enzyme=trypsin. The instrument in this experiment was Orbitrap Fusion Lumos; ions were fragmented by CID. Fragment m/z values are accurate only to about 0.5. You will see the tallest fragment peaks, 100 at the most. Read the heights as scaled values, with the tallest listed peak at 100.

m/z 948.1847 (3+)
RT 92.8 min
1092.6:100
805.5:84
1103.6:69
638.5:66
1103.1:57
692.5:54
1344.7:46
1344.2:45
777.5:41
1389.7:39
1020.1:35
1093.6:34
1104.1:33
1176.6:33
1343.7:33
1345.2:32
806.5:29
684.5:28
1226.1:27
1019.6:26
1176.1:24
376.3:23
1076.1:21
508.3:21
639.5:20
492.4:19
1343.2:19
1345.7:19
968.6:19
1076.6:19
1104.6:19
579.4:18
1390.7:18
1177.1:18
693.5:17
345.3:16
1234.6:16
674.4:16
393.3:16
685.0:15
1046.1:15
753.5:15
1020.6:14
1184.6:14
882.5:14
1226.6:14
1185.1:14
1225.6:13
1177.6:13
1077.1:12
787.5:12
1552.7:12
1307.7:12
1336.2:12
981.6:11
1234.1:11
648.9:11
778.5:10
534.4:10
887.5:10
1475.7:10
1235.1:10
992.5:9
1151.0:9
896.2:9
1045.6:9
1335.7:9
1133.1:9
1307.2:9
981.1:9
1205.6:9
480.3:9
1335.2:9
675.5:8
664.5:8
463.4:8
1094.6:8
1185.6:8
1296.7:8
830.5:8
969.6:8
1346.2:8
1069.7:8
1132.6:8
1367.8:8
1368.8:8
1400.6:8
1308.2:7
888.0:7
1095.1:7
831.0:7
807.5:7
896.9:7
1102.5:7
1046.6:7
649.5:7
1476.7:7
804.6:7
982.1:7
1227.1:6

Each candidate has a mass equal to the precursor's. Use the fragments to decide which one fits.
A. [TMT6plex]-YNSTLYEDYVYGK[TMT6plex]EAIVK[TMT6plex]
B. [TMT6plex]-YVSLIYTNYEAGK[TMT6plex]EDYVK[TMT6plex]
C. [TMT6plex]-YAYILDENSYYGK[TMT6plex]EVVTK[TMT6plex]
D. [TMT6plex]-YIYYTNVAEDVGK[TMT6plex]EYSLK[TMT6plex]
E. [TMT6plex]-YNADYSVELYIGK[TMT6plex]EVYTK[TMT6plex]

Answer: B
Matched b and y ion counts: 6 for A, 29 for B, 8 for C, 6 for D and 8 for E.

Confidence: very strong, 99%
Peak assignments: 376.3 -> y1; 393.3 -> b1; 492.4 -> b2; 579.4 -> b3; 638.5 -> y3; 639.5 -> y3 iso1; 684.5 -> y8++; 692.5 -> b4; 693.5 -> b4 iso1; 753.5 -> y4; 787.5 -> b5-H2O; 805.5 -> b5; 806.5 -> b5 iso1; 830.5 -> y10++; 882.5 -> y5; 887.5 -> y11++; 968.6 -> b6; 969.6 -> b6 iso1; 981.1 -> b13++; 1019.6 -> y13++; 1045.6 -> b14++; 1069.7 -> b7; 1076.1 -> y14++; 1103.6 -> b15++; 1133.1 -> y15++; 1176.6 -> y16++; 1184.6 -> b16++; 1234.6 -> b17++; 1296.7 -> y7; 1367.8 -> y8; 1368.8 -> y8 iso1; 1475.7 -> b10; 1476.7 -> b10 iso1